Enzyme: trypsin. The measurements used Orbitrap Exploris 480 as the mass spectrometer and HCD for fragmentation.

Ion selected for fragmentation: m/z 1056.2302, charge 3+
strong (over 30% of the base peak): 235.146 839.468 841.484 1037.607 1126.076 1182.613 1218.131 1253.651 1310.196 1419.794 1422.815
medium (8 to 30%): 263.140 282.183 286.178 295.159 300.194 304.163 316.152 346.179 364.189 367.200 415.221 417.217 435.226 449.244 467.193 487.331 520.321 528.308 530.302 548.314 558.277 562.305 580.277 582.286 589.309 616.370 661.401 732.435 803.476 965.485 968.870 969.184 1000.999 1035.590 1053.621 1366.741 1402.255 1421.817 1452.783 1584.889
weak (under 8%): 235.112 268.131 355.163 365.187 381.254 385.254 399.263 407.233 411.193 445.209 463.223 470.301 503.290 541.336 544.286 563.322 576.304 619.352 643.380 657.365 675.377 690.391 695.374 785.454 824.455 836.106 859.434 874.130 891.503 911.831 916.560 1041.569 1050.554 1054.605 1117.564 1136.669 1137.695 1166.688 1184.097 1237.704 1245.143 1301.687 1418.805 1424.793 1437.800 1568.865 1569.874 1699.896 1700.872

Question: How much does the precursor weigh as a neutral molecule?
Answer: From (m/z − 1.00728) × 3 we get 3165.669 Da.

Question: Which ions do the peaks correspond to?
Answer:
1253.65,y22(2+)
1126.08,y19(2+)
1310.20,y23(2+)
1218.13,y21(2+)
235.15,a2
1182.61,y20(2+)
1001.00,y17(2+)
417.22,b4-H2O
263.14,b2
435.23,b4
548.31,b5
364.19,b3
1035.59,b10-H2O
1452.78,y26(2+)
580.28,y9(2+)
589.31,y4
1366.74,y24(2+)
286.18,int TAL
295.16,y4(2+)
346.18,b3-H2O
304.16,y2
1053.62,b10
803.48,b8
732.44,b7
530.30,b5-H2O
520.32,a5
1402.26,y25(2+)
965.49,y16(2+)
661.40,b6
1166.69,b11
399.26,int TALL
1050.55,p-NH3(3+)
1117.56,y19-NH3(2+)
785.45,b8-H2O
1245.14,y22-NH3(2+)
407.23,a4
916.56,b9
643.38,b6-H2O
1301.69,y23-NH3(2+)

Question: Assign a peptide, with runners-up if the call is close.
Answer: {"YVTALLAALHLANVTSLQQQQQADREER": "99%"}

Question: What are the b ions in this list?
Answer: b2, b3, b4, b5, b6, b7, b8, b9, b10 and b11.